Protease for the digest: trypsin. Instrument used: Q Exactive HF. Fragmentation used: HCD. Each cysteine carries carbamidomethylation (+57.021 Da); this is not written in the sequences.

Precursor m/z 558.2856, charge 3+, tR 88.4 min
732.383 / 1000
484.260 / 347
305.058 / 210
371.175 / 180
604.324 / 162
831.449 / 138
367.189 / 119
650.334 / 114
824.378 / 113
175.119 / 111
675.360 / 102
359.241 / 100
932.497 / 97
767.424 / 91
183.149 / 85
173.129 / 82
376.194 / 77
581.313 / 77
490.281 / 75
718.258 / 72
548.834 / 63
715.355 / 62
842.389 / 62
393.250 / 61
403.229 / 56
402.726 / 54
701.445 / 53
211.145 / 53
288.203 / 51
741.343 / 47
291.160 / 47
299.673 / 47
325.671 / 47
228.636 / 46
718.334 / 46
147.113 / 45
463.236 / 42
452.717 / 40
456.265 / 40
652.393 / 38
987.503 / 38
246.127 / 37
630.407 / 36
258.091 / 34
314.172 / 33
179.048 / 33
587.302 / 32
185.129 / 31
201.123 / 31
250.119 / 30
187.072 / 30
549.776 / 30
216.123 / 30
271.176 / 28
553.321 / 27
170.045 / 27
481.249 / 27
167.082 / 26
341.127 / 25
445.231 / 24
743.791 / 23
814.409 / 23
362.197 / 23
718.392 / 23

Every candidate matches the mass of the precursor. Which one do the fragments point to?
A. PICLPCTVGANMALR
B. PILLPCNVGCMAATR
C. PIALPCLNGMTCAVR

Option: A; peptide: PICLPCTVGANMALR. The counts of b and y ions that match are 15 for A, 2 for B and 2 for C.

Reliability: near certain, 99%
Assigned peaks:
175.12	y1+
288.20	y2+
359.24	y3+
490.28	y4+
604.32	y5+
675.36	y6+
732.38	y7+
831.45	y8+
932.50	y9+
211.15	b2+
371.18	b3+
484.26	b4+
581.31	b5+
741.34	b6+
842.39	b7+
271.18	y2-NH3+
587.30	y5-NH3+
715.36	y7-NH3+
824.38	b7-H2O+
183.15	a2+
456.27	a4+
553.32	a5+
173.13	TV-CO internal
185.13	AL internal
201.12	TV internal
258.09	PC internal